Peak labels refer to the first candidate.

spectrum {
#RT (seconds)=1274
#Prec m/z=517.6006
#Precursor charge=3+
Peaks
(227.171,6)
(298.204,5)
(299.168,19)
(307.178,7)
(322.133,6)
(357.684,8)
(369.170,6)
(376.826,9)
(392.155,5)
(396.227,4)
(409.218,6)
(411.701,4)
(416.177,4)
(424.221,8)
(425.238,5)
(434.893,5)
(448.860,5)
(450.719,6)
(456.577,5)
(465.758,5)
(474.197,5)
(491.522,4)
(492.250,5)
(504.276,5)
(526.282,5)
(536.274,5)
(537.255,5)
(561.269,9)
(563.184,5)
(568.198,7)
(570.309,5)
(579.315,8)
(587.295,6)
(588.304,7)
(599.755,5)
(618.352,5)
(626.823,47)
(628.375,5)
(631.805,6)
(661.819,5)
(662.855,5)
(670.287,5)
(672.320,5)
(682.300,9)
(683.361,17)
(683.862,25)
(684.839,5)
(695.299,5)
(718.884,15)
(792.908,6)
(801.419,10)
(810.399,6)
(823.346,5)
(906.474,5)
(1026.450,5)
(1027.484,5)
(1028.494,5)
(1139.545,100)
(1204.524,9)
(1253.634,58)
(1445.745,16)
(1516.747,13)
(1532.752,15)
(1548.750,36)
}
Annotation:
424.221  y3
682.300  y5
810.399  y6
1139.545  y9
626.823  y10^2
683.361  y11^2
718.884  y12^2
299.168  b3
561.269  y9-H2O^2
683.862  y11^2 13C
Best candidate: NALILSEKEENYK (prob. 0.70); alternatively NALLLSEKEENYK (prob. 0.25)
The sequence fits with Ile and with Leu.

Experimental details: The peptides come from proteins digested with trypsin.